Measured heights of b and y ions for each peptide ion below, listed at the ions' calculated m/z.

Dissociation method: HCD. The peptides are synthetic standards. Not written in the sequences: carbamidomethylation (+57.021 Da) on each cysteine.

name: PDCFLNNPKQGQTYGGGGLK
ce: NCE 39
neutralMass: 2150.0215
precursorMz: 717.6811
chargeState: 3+
ions:
  147.1128: 64  # y1
  213.0870: 90  # b2
  216.1343: 8  # y5^2
  260.1969: 14  # y2
  317.2183: 25  # y3
  373.1176: 100  # b3
  374.2398: 32  # y4
  431.2613: 35  # y5
  488.2827: 97  # y6
  520.1860: 33  # b4
  597.3173: 12  # y12^2
  633.2701: 14  # b5
  645.8437: 24  # y13^2
  651.3461: 50  # y7
  747.3130: 18  # b6
  752.3937: 43  # y8
  861.3560: 7  # b7
  880.4523: 7  # y9
  937.4738: 65  # y10
  1065.5323: 31  # y11
  1193.6273: 9  # y12
  1290.6801: 31  # y13

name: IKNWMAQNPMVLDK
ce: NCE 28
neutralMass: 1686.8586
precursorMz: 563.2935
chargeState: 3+
ions:
  147.1128: 10  # y1
  242.1863: 9  # b2
  262.1397: 9  # y2
  337.1782: 3  # b5^2
  351.6964: 51  # y6^2
  356.2292: 3  # b3
  372.6967: 3  # b6^2
  375.2238: 16  # y3
  408.7178: 4  # y7^2
  436.7260: 6  # b7^2
  472.7471: 3  # y8^2
  474.2922: 20  # y4
  493.7475: 6  # b8^2
  508.2657: 1  # y9^2
  542.3085: 6  # b4
  573.7859: 1  # y10^2
  605.3327: 14  # y5
  657.3283: 2  # b11^2
  666.8256: 1  # y11^2
  673.3490: 12  # b5
  702.3855: 100  # y6
  713.8703: 3  # b12^2
  723.8470: 1  # y12^2
  744.3862: 15  # b6
  787.8945: 7  # y13^2
  816.4284: 36  # y7
  872.4447: 13  # b7
  944.4870: 6  # y8
  986.4877: 9  # b8
  1015.5241: 6  # y9
  1146.5646: 2  # y10

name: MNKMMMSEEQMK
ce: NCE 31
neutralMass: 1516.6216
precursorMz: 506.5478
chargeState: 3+
ions:
  147.1128: 43  # y1
  278.1533: 19  # y2
  374.1856: 16  # b3
  406.2119: 12  # y3
  505.2261: 33  # b4
  535.2545: 36  # y4
  636.2666: 32  # b5
  693.7979: 23  # y11^2
  751.3291: 100  # y6
  882.3696: 30  # y7
  1013.4100: 25  # y8
  1144.4506: 26  # y9

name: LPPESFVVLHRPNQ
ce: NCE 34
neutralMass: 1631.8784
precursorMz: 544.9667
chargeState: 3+
ions:
  147.0764: 13  # y1
  211.1441: 24  # b2
  261.1194: 3  # y2
  326.1697: 19  # y5^2
  358.1721: 18  # y3
  382.7117: 12  # y6^2
  432.2459: 6  # y7^2
  481.7802: 4  # y8^2
  514.2732: 36  # y4
  524.2715: 1  # b5
  555.3143: 5  # y9^2
  598.8304: 20  # y10^2
  651.3322: 82  # y5
  663.3517: 13  # y11^2
  671.3399: 3  # b6
  711.8781: 100  # y12^2
  760.4044: 23  # y13^2
  764.4162: 63  # y6
  770.4083: 3  # b7
  863.4846: 54  # y7
  869.4767: 5  # b8
  962.5530: 21  # y8
  1109.6215: 7  # y9
  1196.6534: 17  # y10
  1325.6960: 4  # y11
  1422.7488: 1  # y12

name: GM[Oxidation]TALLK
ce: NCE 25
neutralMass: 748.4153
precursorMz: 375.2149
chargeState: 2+
ions:
  147.1128: 36  # y1
  205.0641: 24  # b2
  260.1969: 26  # y2
  306.1118: 5  # b3
  346.7042: 9  # y6^2
  373.2809: 16  # y3
  377.1489: 2  # b4
  444.3181: 27  # y4
  490.2330: 3  # b5
  545.3657: 100  # y5
  603.3171: 2  # b6

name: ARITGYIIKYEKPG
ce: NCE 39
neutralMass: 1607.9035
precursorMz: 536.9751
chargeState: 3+
ions:
  173.0921: 92  # y2
  228.1455: 6  # b2
  297.1501: 1  # y5^2
  301.1870: 20  # y3
  331.6847: 1  # b6^2
  341.2296: 1  # b3
  361.1976: 7  # y6^2
  388.2267: 1  # b7^2
  417.7396: 1  # y7^2
  430.2296: 6  # y4
  442.2773: 2  # b4
  499.2987: 35  # b5
  590.3478: 6  # b10^2
  593.2930: 12  # y5
  654.8691: 4  # b11^2
  662.3621: 100  # b6
  718.9166: 1  # b12^2
  721.3879: 12  # y6
  775.4461: 48  # b7
  834.4720: 2  # y7
  888.5302: 16  # b8
  1016.6251: 7  # b9
  1179.6885: 1  # b10
  1308.7311: 1  # b11

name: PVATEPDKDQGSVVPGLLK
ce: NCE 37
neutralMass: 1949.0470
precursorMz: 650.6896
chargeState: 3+
ions:
  147.1128: 30  # y1
  197.1284: 52  # b2
  260.1969: 26  # y2
  268.1656: 61  # b3
  369.2133: 5  # b4
  373.2809: 6  # y3
  430.3024: 6  # y4
  498.2558: 9  # b5
  527.3552: 100  # y5
  620.8666: 3  # y12^2
  626.4236: 13  # y6
  710.3356: 3  # b7
  725.4920: 4  # y7
  726.9065: 15  # y14^2
  869.5455: 10  # y9
  877.4702: 6  # y17^2
  1112.6310: 8  # y11